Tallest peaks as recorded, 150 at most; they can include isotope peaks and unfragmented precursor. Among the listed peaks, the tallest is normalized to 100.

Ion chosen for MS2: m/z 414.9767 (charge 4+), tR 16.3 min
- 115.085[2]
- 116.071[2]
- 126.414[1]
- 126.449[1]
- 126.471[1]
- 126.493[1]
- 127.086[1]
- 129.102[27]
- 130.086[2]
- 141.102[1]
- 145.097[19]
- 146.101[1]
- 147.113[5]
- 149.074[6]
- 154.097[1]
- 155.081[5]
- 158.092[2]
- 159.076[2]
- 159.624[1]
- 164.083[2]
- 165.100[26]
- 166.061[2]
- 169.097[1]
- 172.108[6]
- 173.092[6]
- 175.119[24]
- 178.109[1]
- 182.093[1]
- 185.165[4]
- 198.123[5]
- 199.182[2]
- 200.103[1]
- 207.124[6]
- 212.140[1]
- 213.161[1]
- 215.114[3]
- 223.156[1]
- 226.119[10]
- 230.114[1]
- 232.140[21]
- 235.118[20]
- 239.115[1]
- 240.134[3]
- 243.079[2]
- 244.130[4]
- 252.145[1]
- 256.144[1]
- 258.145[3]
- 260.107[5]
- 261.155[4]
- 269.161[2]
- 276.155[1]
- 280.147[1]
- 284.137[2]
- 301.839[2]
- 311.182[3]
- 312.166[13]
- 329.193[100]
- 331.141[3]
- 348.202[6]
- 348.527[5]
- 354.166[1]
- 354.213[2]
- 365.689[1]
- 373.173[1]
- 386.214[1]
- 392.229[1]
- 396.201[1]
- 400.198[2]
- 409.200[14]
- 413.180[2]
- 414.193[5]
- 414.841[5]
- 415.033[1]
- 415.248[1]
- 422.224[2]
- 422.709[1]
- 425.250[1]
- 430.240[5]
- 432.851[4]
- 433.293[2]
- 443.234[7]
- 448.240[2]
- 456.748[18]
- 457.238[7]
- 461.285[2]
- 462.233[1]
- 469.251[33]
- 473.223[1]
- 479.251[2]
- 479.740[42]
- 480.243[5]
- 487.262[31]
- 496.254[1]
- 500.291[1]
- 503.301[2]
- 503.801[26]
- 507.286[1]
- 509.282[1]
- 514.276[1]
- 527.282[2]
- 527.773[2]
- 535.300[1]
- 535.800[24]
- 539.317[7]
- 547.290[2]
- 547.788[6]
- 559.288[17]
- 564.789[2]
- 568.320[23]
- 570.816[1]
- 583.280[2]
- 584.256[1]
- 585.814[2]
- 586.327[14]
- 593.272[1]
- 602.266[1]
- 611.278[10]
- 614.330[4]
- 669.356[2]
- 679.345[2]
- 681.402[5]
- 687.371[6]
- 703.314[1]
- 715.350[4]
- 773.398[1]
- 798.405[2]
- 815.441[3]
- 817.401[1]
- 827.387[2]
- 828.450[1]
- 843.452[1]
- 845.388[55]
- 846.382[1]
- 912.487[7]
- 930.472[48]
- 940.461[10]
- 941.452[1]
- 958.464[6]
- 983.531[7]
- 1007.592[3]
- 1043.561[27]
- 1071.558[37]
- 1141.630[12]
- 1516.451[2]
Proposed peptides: {"N[Deamidated]KETHPHIIVGTPGR": "very strong"}
Monoisotopic mass: 1655.8744 Da
Error: +2.0 ppm
Cleavages seen: 11 of 14
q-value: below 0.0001
From protein: ATP-dependent RNA helicase SUB2 (SMACR_05233, A0A8S8ZT97)
Protein positions: 168-182
What each peak is: 127.086 is int PG-CO | 155.081 is int PG | 158.092 is y1-NH3+ | 159.076 is int GT | 165.100 is y3++ | 175.119 is y1+ | 185.165 is int IV-CO | 207.124 is int HP-CO | 213.161 is int IV | 215.114 is y2-NH3+ | 226.119 is b2-H2O+ | 232.140 is y2+ | 235.118 is int HP | 239.115 is int TH | 240.134 is int KE-H2O | 244.130 is b2+ | 258.145 is int KE | 311.182 is y3-H2O+ | 312.166 is y3-NH3+ | 329.193 is y3+ | 348.202 is int PHI | 373.173 is b3+ | 430.240 is y4+ | 461.285 is int PHII | 469.251 is y5-H2O+ | 473.223 is int THPH | 479.740 is b8++ | 480.243 is b8++ 13C | 487.262 is y5+ | 496.254 is int KETH | 527.282 is b9-H2O++ | 527.773 is b9-NH3++ | 568.320 is y6-H2O+ | 583.280 is a5+ | 585.814 is b10++ | 586.327 is y6+ | 593.272 is b5-H2O+ | 611.278 is b5+ | 614.330 is b11++ | 681.402 is y7-H2O+ | 845.388 is b7+ | 940.461 is b8-H2O+ | 941.452 is b8-NH3+ | 1043.561 is a9+ | 1071.558 is b9+

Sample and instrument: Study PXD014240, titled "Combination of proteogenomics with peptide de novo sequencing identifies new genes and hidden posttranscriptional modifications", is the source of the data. Sample organism: Sordaria macrospora. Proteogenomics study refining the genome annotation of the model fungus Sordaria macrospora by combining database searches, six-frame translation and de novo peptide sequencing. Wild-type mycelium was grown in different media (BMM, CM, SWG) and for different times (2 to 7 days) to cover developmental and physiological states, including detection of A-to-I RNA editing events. Sample details: strain: R19027 (wild type); genotype: wild type; genome: PRJNA391581; material: mycelium; time: 7 days; medium: BMM liquid medium; method: trypsin digestion, pH 8. Protein cleavage by trypsin.